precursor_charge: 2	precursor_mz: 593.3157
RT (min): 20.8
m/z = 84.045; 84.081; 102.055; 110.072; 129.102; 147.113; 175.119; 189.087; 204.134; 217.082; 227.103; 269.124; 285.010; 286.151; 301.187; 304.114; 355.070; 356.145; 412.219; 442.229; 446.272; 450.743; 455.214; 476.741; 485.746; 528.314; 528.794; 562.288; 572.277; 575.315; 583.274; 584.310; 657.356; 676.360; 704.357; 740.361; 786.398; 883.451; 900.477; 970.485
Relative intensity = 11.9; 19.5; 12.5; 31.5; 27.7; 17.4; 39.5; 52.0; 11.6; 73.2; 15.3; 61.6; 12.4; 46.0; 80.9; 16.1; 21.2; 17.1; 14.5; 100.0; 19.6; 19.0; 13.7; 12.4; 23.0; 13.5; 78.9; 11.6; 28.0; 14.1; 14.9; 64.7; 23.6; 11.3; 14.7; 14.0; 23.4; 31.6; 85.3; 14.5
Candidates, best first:
* ERPVEEVTAR | 99%
Chemical formula: C49H84N16O18
Error: +1.6 ppm
Matched intensity: 54%
Cleavages seen: 6 of 9
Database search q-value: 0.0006
Source protein: MICOS complex subunit MIC60 (IMMT, A0A671VUM2)
Organism: Sparus aurata
Order not shown by the fragments: P3-V4, V7-A9
What each peak is:
mz,ion
84.045,imm E-H2O
102.055,a1
175.119,y1
269.124,b2-NH3
286.151,b2
442.229,y8-NH3^2+
446.272,y4
450.743,y8^2+
455.214,internal-PVEE
528.794,y9^2+
575.315,y5
584.310,precursor-H2O^2+
704.357,y6
740.361,b6
786.398,y7-NH3
883.451,y8-NH3
900.477,y8
Likely also present: SESPEEVQPGK, charge 2, m/z 593.78; its peaks: y1 147.113, y2 204.134, b2 217.082, y3 301.187, b3 304.114, y5 528.314, y6 657.356, y9 970.485

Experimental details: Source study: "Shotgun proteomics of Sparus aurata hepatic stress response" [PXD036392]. Sample species: Sparus aurata. Sample details: material: liver; trial: overcrowding; time: 54 days. Proteolysis: trypsin. Mass spectrometer used: Q Exactive.